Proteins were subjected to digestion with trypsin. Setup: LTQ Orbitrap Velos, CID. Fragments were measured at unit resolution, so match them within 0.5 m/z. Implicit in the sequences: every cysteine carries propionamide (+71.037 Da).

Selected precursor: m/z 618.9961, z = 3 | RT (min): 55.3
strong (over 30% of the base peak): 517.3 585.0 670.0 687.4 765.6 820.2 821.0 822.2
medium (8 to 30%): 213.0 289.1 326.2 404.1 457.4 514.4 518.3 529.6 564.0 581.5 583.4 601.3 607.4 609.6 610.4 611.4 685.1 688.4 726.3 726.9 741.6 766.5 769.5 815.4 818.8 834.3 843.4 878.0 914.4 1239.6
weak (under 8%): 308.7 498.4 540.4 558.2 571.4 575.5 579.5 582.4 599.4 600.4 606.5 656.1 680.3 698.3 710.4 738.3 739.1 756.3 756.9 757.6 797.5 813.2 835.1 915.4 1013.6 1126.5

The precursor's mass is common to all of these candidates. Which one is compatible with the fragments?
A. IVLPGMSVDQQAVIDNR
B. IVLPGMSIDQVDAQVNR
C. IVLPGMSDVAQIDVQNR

A, peptide IVLPGMSVDQQAVIDNR. Per candidate, the matched b and y ions number 16 for A, 9 for B and 10 for C.

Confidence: 99%
Explained peaks:
b2	213.0
y2	289.1
y5(2+)	308.7
b3	326.2
y3	404.1
y4	517.3
y4 M+1	518.3
y9(2+)	529.6
y10(2+)	579.5
b11(2+)	585.0
y5-17	599.4
b6 or b12-18(2+)	611.4
b13(2+)	670.0
y6	687.4
b7	698.3
b14(2+)	726.3
y14(2+)	765.6
b8	797.5
y7	815.4
b12	1239.6